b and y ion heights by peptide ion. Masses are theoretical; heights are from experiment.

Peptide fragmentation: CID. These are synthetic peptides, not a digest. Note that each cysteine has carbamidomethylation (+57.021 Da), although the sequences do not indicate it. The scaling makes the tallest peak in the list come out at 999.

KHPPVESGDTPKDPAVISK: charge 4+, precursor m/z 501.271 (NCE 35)
147.113	2 "y1"
154.094	1 "b4^3"
174.118	2 "y3^2"
182.111	1 "b3^2"
187.117	6 "b5^3"
223.652	13 "y4^2"
234.145	29 "y2"
259.141	19 "b7^3"
259.171	19 "y5^2"
266.161	304 "b2"
278.149	1 "b8^3"
280.171	122 "b5^2"
286.508	17 "y8^3"
307.697	94 "y6^2"
316.491	3 "b9^3"
318.859	1 "y9^3"
344.692	191 "b6^2"
347.229	77 "y3"
350.173	5 "b10^3"
352.541	2 "y10^3"
363.214	25 "b3"
365.211	34 "y7^2"
382.524	5 "b11^3"
388.208	69 "b7^2"
390.884	2 "y11^3"
409.891	7 "y12^3"
425.223	23 "b12^3"
429.258	23 "y8^2"
438.902	80 "y13^3"
446.297	120 "y4"
460.267	32 "b4"
463.565	72 "b13^3"
474.233	126 "b9^2"
477.785	70 "y9^2"
495.916	4 "b14^3"
517.334	25 "y5"
519.595	21 "b15^3"
524.757	16 "b10^2"
528.308	192 "y10^2"
547.289	37 "y16^3"
552.618	20 "b16^3"
559.335	87 "b5"
579.640	999 "y17^3"
585.822	75 "y11^2"
614.333	434 "y12^2"
614.387	434 "y6"
619.323	21 "b18^3"
625.327	27 "y18^3"
637.330	17 "b12^2"
657.849	811 "y13^2"
688.378	45 "b6"
694.844	36 "b13^2"
722.370	841 "y14^2"
729.414	40 "y7"
743.370	13 "b14^2"
771.904	33 "y15^2"
775.410	8 "b7"
778.889	54 "b15^2"
820.430	24 "y16^2"
828.423	47 "b16^2"
832.431	6 "b8"
857.509	4 "y8"
868.957	7 "y17^2"
884.965	2 "b17^2"
947.458	2 "b9"
954.562	5 "y9"
1048.506	3 "b10"
1055.609	1 "y10"

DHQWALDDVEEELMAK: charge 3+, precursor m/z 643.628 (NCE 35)
191.079	1 "b3^2"
218.150	128 "y2"
231.641	1 "y4^2"
253.093	17 "b2"
284.119	18 "b4^2"
296.162	8 "y5^2"
319.638	31 "b5^2"
349.190	306 "y3"
376.180	81 "b6^2"
381.152	23 "b3"
425.205	118 "y7^2"
433.693	41 "b7^2"
462.274	202 "y4"
474.739	98 "y8^2"
491.207	205 "b8^2"
532.252	188 "y9^2"
540.741	424 "b9^2"
567.231	91 "b4"
589.766	158 "y10^2"
591.317	277 "y5"
605.262	557 "b10^2"
638.268	19 "b5"
669.784	108 "b11^2"
681.826	31 "y12^2"
720.360	469 "y6"
734.305	408 "b12^2"
751.352	227 "b6"
774.866	40 "y13^2"
790.847	806 "b13^2"
838.895	36 "y14^2"
849.402	999 "y7"
856.367	765 "b14^2"
866.379	88 "b7"
891.886	610 "b15^2"
907.425	9 "y15^2"
948.471	65 "y8"
981.406	313 "b8"
1063.498	62 "y9"
1080.474	125 "b9"
1178.525	47 "y10"
1209.517	17 "b10"
1291.609	3 "y11"
1338.560	3 "b11"
1467.602	10 "b12"

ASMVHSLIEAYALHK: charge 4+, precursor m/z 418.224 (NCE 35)
133.090	1 "y3^3"
147.113	40 "y1"
159.076	291 "b2"
199.132	18 "y3^2"
211.124	9 "y5^3"
234.650	54 "y4^2"
263.626	28 "b5^2"
284.172	38 "y2"
290.117	15 "b3"
307.142	19 "b6^2"
315.512	13 "y8^3"
316.182	93 "y5^2"
351.700	193 "y6^2"
353.206	24 "y9^3"
363.684	12 "b7^2"
382.217	39 "y10^3"
389.185	54 "b4"
397.256	131 "y3"
427.903	186 "y11^3"
460.926	999 "y12^3"
468.293	170 "y4"
472.764	126 "y8^2"
484.747	100 "b9^2"
520.266	85 "b10^2"
526.244	27 "b5"
529.306	58 "y9^2"
572.822	170 "y10^2"
601.797	21 "b11^2"
613.276	23 "b6"
631.356	120 "y5"
637.316	24 "b12^2"
641.351	370 "y11^2"
690.885	194 "y12^2"
693.858	6 "b13^2"
702.393	61 "y6"
726.360	34 "b7"
756.406	6 "y13^2"
762.387	1 "b14^2"
799.922	1 "y14^2"
831.436	39 "y7"
839.444	14 "b8"
944.520	4 "y8"
968.487	11 "b9"
1039.524	11 "b10"
1057.604	2 "y9"
1144.636	2 "y10"

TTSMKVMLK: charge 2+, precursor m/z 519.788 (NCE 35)
147.113	13 "y1"
203.103	151 "b2"
260.197	109 "y2"
275.139	2 "b5^2"
290.135	32 "b3"
309.704	10 "y5^2"
324.673	2 "b6^2"
375.224	38 "y6^2"
390.193	22 "b7^2"
391.237	121 "y3"
418.740	999 "y7^2"
421.175	23 "b4"
469.264	409 "y8^2"
490.306	208 "y4"
549.270	34 "b5"
618.401	200 "y5"
648.339	81 "b6"
749.441	190 "y6"
779.379	140 "b7"
836.473	888 "y7"
892.463	272 "b8"
937.521	14 "y8"

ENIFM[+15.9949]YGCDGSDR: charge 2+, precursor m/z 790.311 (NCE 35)
244.093	29 "b2"
290.146	41 "y2"
355.132	2 "y6^2"
357.177	61 "b3"
377.178	39 "y3"
434.199	141 "y4"
465.175	8 "y8^2"
504.245	43 "b4"
538.692	46 "y9^2"
549.226	249 "y5"
612.226	395 "y10^2"
651.281	119 "b5"
668.768	226 "y11^2"
709.257	158 "y6"
725.790	47 "y12^2"
766.278	892 "y7"
814.344	99 "b6"
871.365	35 "b7"
929.342	999 "y8"
1031.396	76 "b8"
1076.377	513 "y9"
1146.423	67 "b9"
1203.445	24 "b10"
1223.446	387 "y10"
1290.477	21 "b11"
1336.530	54 "y11"
1405.504	48 "b12"
1450.573	1 "y12"

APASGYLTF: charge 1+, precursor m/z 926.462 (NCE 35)
267.134	7 "y2"
327.166	22 "b4"
380.218	16 "y3"
384.188	51 "b5"
543.281	35 "y4"
547.251	487 "b6"
600.303	15 "y5"
660.335	999 "b7"
687.335	175 "y6"
758.372	65 "y7"
761.383	756 "b8"
855.425	114 "y8"

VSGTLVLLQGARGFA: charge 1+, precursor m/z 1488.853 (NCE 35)
450.246	33 "y4"
458.261	47 "b5"
521.283	55 "y5"
557.329	8 "b6"
578.305	124 "y6"
670.413	53 "b7"
706.363	18 "y7"
783.497	70 "b8"
819.447	149 "y8"
911.556	151 "b9"
932.531	108 "y9"
1031.600	126 "y10"
1039.615	56 "b11"
1144.684	333 "y11"
1195.716	999 "b12"
1245.731	116 "y12"
1252.737	159 "b13"
1302.753	329 "y13"
1389.785	87 "y14"
1399.806	628 "b14"

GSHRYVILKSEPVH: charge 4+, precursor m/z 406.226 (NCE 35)
145.061	33 "b2"
156.077	324 "y1"
176.603	19 "y3^2"
201.100	4 "b5^3"
219.614	60 "b4^2"
232.794	2 "y6^3"
234.122	20 "b6^3"
241.124	4 "y4^2"
255.145	23 "y2"
270.489	8 "y7^3"
282.120	35 "b3"
284.640	64 "y5^2"
301.146	119 "b5^2"
308.183	15 "y8^3"
348.687	60 "y6^2"
350.680	418 "b6^2"
352.198	542 "y3"
352.210	542 "b9^3"
381.221	99 "b10^3"
405.229	1 "y7^2"
407.222	24 "b7^2"
424.235	120 "b11^3"
438.221	50 "b4"
447.594	438 "y11^3"
456.586	258 "b12^3"
461.771	309 "y8^2"
463.764	325 "b8^2"
481.241	86 "y4"
489.609	68 "b13^3"
493.281	999 "y12^3"
511.306	97 "y9^2"
522.291	89 "y13^3"
527.811	117 "b9^2"
568.273	239 "y5"
571.327	28 "b10^2"
592.837	96 "y10^2"
601.284	31 "b5"
635.849	62 "b11^2"
670.888	16 "y11^2"
684.375	40 "b12^2"
696.367	57 "y6"
700.353	73 "b6"
739.417	8 "y12^2"
809.452	18 "y7"
813.437	97 "b7"
922.536	5 "y8"
926.521	108 "b8"
1021.604	1 "y9"
1054.616	1 "b9"
1184.667	1 "y10"